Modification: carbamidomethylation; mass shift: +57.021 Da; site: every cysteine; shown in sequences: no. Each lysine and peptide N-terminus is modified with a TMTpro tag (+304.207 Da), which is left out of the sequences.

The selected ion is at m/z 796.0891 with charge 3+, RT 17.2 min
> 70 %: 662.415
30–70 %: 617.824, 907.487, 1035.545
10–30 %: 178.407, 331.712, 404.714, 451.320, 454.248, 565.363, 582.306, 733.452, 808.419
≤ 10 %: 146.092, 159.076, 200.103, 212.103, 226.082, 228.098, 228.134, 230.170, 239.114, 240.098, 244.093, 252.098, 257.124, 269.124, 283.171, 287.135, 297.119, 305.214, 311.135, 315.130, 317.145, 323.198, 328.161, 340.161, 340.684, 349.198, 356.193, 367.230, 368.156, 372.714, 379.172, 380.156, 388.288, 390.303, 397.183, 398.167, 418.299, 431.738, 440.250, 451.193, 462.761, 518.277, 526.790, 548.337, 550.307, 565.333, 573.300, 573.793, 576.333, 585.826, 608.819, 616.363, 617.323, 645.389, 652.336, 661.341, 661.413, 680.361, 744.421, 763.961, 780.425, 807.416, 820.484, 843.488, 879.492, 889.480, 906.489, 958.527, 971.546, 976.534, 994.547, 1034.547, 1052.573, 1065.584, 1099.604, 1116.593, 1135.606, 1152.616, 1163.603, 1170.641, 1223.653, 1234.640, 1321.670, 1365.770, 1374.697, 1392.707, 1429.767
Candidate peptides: {"IM(ox)DQVQQASASSSAPNK": "confident"}
Mods: oxidation on M2
Formula: C87[13C]14H170N24[15N]4O35S
Theoretical neutral mass: 2385.2455 Da
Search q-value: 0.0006
Protein's organism: Homo sapiens
Neutral mass: 2385.245 Da
Order not fixed by the main ion series: none
Assignments:
mz,ion
662.415,y3
907.487,b5
1035.545,b6
808.419,b4
331.712,y3^2
451.320,y1
733.452,y4
565.363,y2
820.484,y5
257.124,internal QQ
994.547,y7
565.333,b2
680.361,b3
1163.603,b7
1234.640,b8
418.299,b1
843.488,b5-CH4SO
971.546,b6-CH4SO
228.134,internal QV
269.124,internal QAS-H2O
1152.616,y9
244.093,internal DQ
879.492,a5
200.103,internal QA
1065.584,y8
744.421,b4-CH4SO
305.214,cleaved tag
645.389,y3-NH3
212.103,internal PN
328.161,internal QQA
1099.604,b7-CH4SO
1223.653,y10
367.230,y4^2
1321.670,b9
1170.641,b8-CH4SO
616.363,b3-CH4SO
548.337,y2-NH3
356.193,internal QVQ
323.198,y3-NH3^2
159.076,internal AS
287.135,internal QAS
780.425,a4
390.303,a1
889.480,b5-H2O
1135.606,a7
1374.697,b10-H2O
1392.707,b10
317.145,internal ASAS
976.534,y7-H2O

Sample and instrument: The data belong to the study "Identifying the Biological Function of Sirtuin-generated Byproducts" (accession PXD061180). The sample originates from Homo sapiens. Experimental condition: strain: HCT116; material: cell lysate; extract: soluble fraction after 48-58 °C heat gradient; multiplexed treatments: water control, O-acetyl-ADP-ribose, ADP-ribose, nicotinamide, NAD, AMP (1 mM each). The proteins underwent trypsin digestion. Spectra from Orbitrap Fusion Lumos, fragmentation method HCD.